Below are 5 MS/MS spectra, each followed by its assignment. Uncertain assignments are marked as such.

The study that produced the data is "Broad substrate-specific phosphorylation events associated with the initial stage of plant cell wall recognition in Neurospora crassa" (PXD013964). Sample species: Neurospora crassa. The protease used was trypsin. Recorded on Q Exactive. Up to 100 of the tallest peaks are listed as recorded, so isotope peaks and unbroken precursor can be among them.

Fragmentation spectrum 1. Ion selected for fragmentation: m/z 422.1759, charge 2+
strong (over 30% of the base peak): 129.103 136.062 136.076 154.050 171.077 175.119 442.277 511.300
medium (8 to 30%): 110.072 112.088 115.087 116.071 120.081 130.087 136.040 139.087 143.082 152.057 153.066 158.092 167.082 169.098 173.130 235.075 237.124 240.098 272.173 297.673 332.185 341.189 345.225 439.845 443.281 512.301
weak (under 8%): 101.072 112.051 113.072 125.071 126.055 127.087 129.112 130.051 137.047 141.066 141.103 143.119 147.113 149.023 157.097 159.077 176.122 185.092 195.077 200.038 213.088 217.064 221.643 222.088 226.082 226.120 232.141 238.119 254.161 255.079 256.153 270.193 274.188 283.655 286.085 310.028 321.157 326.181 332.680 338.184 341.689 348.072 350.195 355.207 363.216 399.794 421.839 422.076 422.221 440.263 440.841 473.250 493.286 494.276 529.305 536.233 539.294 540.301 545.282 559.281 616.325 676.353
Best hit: SM(ox)S(ph)PAVR
Assignment confidence: 99%
Peaks accounted for:
y(1)	175.12
y(2)	274.19
y(3)	345.23
y(4)	442.28
y(4) 2+	221.64
b(2)	235.08
y(1)-NH3	158.09
y(5)-H3PO4	511.30
y(5)-H3PO4 2+	256.15
b(2)-CH4SO	171.08
b(2)-H2O	217.06
imm(R-NH3)	112.09
imm(R)	129.11
y(1) iso1	176.12
y(4) iso1	443.28
y(5)-H3PO4 iso1	512.30

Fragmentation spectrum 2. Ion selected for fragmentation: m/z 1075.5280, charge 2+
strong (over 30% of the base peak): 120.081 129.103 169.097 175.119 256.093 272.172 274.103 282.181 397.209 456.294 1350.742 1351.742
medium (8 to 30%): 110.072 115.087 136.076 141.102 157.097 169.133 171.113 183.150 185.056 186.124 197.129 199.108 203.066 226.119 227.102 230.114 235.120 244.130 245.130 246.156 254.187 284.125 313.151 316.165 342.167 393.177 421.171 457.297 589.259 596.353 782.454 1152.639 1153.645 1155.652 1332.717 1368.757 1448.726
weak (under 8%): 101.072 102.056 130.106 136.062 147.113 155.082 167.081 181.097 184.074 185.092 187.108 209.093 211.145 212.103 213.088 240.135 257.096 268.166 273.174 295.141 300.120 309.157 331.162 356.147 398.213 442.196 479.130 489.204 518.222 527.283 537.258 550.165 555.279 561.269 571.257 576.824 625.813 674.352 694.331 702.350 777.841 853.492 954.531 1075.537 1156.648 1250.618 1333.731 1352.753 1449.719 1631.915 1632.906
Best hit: DSAFPALPTPTTASVAS(ph)PLAR
Assignment confidence: 99%
Peaks accounted for:
y(1)	175.12
y(2)	246.16
y(4)	456.29
y(6)	694.33
y(12)	1250.62
y(12) 2+	625.81
y(14)	1448.73
b(2)	203.07
b(3)	274.10
b(4)	421.17
b(5)	518.22
b(6)	589.26
b(7)	702.35
y(6)-H3PO4	596.35
y(8)-H3PO4	782.45
y(9)-H3PO4	853.49
y(10)-H3PO4	954.53
y(12)-H3PO4	1152.64
y(12)-H3PO4 2+	576.82
y(14)-H3PO4	1350.74
y(17)-H3PO4	1631.92
b(2)-H2O	185.06
b(3)-H2O	256.09
b(6)-H2O	571.26
a(4)	393.18
a(6)	561.27
a(7)	674.35
precursor 2+	1075.54
int. PAL	282.18
int. AFP	316.17
int. PTPT	397.21
imm(F)	120.08
b(3)-H2O iso1	257.10
int. PTPT iso1	398.21
y(4) iso1	457.30
y(12)-H3PO4 iso1	1153.65
y(14)-H3PO4 iso1	1351.74
y(14)-H3PO4 iso2	1352.75
y(14) iso1	1449.72
y(17)-H3PO4 iso1	1632.91

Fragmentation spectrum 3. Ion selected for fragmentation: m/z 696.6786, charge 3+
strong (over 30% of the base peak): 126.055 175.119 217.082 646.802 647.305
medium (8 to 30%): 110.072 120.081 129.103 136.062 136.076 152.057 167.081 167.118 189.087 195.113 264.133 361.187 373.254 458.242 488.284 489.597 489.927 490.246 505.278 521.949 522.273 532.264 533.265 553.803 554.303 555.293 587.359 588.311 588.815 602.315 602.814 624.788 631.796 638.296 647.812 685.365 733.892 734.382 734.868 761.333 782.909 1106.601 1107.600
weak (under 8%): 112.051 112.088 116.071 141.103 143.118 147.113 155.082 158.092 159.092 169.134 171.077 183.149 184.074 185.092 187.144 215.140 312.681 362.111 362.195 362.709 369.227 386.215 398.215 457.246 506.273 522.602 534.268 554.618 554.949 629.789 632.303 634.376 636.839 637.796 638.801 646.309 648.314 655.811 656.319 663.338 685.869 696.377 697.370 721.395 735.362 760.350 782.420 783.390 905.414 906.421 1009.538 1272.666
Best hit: SEIPPPPPS(ph)PPSTHVDVVR
Assignment confidence: 99%
Peaks accounted for:
y(1)	175.12
y(3)	373.25
y(4)	488.28
y(5)	587.36
y(6) 2+	362.71
y(9)	1009.54
y(9) 2+	505.28
y(10)	1106.60
y(10) 2+	553.80
b(2)	217.08
y(1)-NH3	158.09
y(11)-H3PO4 2+	588.31
y(12)-H3PO4	1272.67
y(12)-H3PO4 2+	636.84
y(13)-H3PO4 2+	685.37
y(14)-H3PO4 2+	733.89
y(15)-H3PO4 2+	782.42
a(2)	189.09
int. PPS(ph)	362.11
imm(H)	110.07
imm(R-NH3)	112.09
y(10) 2+ iso1	554.30
y(11)-H3PO4 2+ iso1	588.82
y(13)-H3PO4 2+ iso1	685.87
y(10) iso1	1107.60

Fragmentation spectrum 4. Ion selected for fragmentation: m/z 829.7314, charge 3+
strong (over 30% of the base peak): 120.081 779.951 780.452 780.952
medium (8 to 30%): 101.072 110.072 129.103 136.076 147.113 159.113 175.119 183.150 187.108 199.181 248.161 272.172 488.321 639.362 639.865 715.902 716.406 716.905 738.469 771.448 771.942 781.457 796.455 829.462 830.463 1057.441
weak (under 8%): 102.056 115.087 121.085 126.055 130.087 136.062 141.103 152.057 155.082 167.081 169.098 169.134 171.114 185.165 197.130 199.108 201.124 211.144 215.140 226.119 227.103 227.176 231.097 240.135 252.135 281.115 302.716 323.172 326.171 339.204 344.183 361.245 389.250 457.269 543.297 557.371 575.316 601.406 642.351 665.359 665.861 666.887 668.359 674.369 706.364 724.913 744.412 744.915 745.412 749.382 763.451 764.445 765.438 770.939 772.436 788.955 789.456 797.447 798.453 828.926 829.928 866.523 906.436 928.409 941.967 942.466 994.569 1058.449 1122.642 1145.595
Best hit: EATREET(ph)EEPLQQQHIVTLR
Assignment confidence: 50%
Other candidates: EAT(ph)REETEEPLQQQHIVTLR 40%
Peaks accounted for, assuming the first:
y(1)	175.12
y(3)	389.25
y(4)	488.32
y(5)	601.41
y(6)	738.47
y(7)	866.52
y(8)	994.57
y(9)	1122.64
y(11) 2+	666.89
y(15)-H2O 2+	941.97
b(8)-H3PO4	928.41
b(9)-H3PO4	1057.44
a(1)	102.06
imm(Q)	101.07
imm(H)	110.07
y(15)-H2O 2+ iso1	942.47
b(9)-H3PO4 iso1	1058.45

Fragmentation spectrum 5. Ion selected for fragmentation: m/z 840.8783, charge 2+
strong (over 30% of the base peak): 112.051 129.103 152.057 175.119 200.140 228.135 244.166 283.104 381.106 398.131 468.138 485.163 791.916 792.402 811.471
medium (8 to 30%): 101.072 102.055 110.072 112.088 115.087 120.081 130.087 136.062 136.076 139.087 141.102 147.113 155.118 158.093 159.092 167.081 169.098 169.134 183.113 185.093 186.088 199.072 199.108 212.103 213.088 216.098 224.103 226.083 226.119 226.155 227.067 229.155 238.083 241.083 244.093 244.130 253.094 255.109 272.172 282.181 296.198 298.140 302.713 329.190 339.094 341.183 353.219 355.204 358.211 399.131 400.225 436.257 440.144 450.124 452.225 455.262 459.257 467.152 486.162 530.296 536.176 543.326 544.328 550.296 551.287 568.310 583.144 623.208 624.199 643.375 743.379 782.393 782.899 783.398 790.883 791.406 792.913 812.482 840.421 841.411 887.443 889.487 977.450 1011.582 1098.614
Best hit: (ac)-GS(ph)NDSSSLPALATNPK
Assignment confidence: 95%
Peaks accounted for:
y(1)	147.11
y(2)	244.17
y(3)	358.21
y(4)	459.26
y(5)	530.30
y(6)	643.38
y(8)	811.47
y(10)	1011.58
y(11)	1098.61
b(5)	583.14
y(1)-H2O	129.10
y(1)-NH3	130.09
y(2)-H2O	226.16
y(3)-NH3	341.18
b(3)-H3PO4	283.10
b(4)-H3PO4	398.13
b(5)-H3PO4	485.16
int. LPA	282.18
int. PALA	353.22
int. PALATN	568.31
b(4)-H3PO4 iso1	399.13
b(5)-H3PO4 iso1	486.16